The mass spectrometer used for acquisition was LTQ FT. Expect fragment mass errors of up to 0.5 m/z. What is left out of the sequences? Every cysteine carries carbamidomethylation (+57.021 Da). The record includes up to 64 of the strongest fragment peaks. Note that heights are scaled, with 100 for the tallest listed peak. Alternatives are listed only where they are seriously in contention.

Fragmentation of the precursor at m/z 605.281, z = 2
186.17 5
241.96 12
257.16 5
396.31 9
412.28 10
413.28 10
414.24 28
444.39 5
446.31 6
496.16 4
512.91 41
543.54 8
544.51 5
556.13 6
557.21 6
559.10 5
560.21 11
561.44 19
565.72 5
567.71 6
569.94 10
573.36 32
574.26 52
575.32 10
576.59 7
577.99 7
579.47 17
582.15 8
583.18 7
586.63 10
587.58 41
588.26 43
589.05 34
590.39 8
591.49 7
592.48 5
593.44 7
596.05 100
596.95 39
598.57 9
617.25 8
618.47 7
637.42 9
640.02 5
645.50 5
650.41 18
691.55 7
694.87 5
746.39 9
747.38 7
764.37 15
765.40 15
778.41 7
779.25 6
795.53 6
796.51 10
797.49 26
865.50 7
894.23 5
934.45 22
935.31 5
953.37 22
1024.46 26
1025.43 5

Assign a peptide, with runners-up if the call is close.
GQAGVM[+15.9949]GFP[+15.9949]GP[+15.9949]K[+15.9949]
Confidence: 99%

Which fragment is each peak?
m/z 446.31: y4
m/z 593.44: y5
m/z 650.41: y6
m/z 797.49: y7
m/z 953.37: y9
m/z 1024.46: y10
m/z 512.91: y10 2+
m/z 186.17: b2
m/z 257.16: b3
m/z 560.21: b6
m/z 617.25: b7
m/z 764.37: b8
m/z 934.45: b10
m/z 396.31: b5-NH3
m/z 746.39: b8-H2O
m/z 596.05: parent-H2O 2+
m/z 935.31: b10 M+1
m/z 1025.43: y10 M+1

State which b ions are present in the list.
b2, b3, b6, b7, b8 and b10.

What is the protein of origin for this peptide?
Collagen alpha-1(I) chain (COL1A1, P02452), residues 575 to 586.

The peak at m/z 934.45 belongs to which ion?
Ion b10 is the peak at m/z 934.45: the first 10 residues (GQAGVMGFPG), charge 1+.